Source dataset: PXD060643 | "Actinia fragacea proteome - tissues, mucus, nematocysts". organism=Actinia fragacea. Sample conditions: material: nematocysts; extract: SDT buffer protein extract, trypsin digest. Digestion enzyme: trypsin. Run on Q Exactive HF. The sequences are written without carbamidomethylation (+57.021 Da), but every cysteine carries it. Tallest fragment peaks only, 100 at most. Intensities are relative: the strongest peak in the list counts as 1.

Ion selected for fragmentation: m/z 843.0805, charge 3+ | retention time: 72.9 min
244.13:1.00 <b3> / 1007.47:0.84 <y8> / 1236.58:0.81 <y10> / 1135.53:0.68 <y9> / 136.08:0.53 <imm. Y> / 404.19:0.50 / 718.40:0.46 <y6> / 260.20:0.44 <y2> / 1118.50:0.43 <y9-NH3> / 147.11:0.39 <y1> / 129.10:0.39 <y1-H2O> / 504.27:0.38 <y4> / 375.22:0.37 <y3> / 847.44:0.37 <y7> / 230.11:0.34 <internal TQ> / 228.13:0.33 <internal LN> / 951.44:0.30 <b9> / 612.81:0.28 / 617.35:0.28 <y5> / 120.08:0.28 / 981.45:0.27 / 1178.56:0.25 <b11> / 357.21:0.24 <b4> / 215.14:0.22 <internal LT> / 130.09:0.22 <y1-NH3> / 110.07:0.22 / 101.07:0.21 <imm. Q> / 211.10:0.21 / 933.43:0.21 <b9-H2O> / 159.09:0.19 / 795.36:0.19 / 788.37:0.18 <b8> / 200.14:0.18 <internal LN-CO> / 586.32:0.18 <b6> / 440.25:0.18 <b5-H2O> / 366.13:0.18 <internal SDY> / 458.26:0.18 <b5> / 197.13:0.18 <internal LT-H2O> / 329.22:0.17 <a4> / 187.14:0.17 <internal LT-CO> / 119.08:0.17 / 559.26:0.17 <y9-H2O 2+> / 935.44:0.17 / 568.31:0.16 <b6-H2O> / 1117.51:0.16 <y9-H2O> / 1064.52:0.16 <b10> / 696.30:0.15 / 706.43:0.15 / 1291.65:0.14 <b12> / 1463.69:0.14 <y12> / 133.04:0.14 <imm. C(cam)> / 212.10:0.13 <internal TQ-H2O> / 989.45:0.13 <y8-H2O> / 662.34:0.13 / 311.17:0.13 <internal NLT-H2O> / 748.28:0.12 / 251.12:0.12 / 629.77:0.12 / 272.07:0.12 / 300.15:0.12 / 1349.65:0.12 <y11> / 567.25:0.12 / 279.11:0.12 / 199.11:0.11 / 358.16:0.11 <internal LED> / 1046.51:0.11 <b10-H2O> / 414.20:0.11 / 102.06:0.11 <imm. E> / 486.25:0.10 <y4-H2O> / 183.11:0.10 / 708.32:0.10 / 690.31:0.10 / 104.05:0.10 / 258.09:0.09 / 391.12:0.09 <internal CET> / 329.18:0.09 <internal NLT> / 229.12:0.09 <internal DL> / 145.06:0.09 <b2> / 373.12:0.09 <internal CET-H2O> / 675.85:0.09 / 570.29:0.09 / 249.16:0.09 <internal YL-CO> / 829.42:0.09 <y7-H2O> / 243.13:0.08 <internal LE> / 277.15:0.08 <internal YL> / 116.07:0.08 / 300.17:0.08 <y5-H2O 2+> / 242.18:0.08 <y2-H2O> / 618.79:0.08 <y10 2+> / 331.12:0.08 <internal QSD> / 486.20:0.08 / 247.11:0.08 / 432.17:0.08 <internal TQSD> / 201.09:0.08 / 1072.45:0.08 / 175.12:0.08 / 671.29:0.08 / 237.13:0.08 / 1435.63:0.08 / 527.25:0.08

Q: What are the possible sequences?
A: SGVLTQSDYLNLTQCETLEDLK
Confidence: 0.99
Could also be: none in contention

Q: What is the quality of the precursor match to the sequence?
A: Calculated m/z 843.0793 implies an error of +1.5 ppm.

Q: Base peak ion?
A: For m/z 244.13, the assignment is b3: the first 3 residues (SGV), charge 1+.